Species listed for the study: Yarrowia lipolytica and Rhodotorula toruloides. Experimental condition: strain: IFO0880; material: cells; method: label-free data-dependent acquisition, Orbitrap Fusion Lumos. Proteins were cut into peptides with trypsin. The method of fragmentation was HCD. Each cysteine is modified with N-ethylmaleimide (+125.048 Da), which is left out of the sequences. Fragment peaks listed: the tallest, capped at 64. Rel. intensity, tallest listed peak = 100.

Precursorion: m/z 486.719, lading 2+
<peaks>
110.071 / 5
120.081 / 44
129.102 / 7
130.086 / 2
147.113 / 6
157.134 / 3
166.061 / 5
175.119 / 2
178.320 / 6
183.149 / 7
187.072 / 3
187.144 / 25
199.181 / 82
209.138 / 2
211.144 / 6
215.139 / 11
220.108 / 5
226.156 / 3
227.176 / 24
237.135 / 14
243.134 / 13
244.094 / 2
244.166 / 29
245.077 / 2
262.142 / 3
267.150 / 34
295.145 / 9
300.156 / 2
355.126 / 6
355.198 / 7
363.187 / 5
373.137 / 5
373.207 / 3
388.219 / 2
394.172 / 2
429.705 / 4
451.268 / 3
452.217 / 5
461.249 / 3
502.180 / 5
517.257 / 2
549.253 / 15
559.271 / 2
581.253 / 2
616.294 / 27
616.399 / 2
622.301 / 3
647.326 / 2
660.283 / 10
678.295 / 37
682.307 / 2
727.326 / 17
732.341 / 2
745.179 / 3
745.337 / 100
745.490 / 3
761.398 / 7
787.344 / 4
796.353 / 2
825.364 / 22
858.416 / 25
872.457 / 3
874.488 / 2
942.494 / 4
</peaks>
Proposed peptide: FFEGETDK, 0.99
Modifications: none
Chemical formula: C44H61N9O16
Calculated mass: 971.4236 Da
Matched intensity: 28%
Bond coverage: 6 of 7
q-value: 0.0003
Neutral mass: 971.423 Da
Order taken from the database: G4-E5
Fragment ions:
<peaks>
110.071 / 5 unknown
120.081 / 44 imm F
129.102 / 7 y1-H2O
130.086 / 2 y1-NH3
147.113 / 6 y1
157.134 / 3 unknown
166.061 / 5 unknown
175.119 / 2 unknown
178.320 / 6 unknown
183.149 / 7 unknown
187.072 / 3 unknown
187.144 / 25 unknown
199.181 / 82 unknown
209.138 / 2 unknown
211.144 / 6 unknown
215.139 / 11 unknown
220.108 / 5 unknown
226.156 / 3 unknown
227.176 / 24 unknown
237.135 / 14 unknown
243.134 / 13 unknown
244.094 / 2 unknown
244.166 / 29 unknown
245.077 / 2 unknown
262.142 / 3 y2
267.150 / 34 a2
295.145 / 9 b2
300.156 / 2 unknown
355.126 / 6 unknown
355.198 / 7 unknown
363.187 / 5 y3
373.137 / 5 unknown
373.207 / 3 unknown
388.219 / 2 unknown
394.172 / 2 unknown
429.705 / 4 unknown
451.268 / 3 unknown
452.217 / 5 unknown
461.249 / 3 unknown
502.180 / 5 unknown
517.257 / 2 unknown
549.253 / 15 y5
559.271 / 2 unknown
581.253 / 2 unknown
616.294 / 27 unknown
616.399 / 2 unknown
622.301 / 3 unknown
647.326 / 2 unknown
660.283 / 10 y6-H2O
678.295 / 37 y6
682.307 / 2 unknown
727.326 / 17 unknown
732.341 / 2 unknown
745.179 / 3 unknown
745.337 / 100 unknown
745.490 / 3 unknown
761.398 / 7 unknown
787.344 / 4 unknown
796.353 / 2 unknown
825.364 / 22 y7
858.416 / 25 unknown
872.457 / 3 unknown
874.488 / 2 unknown
942.494 / 4 unknown
</peaks>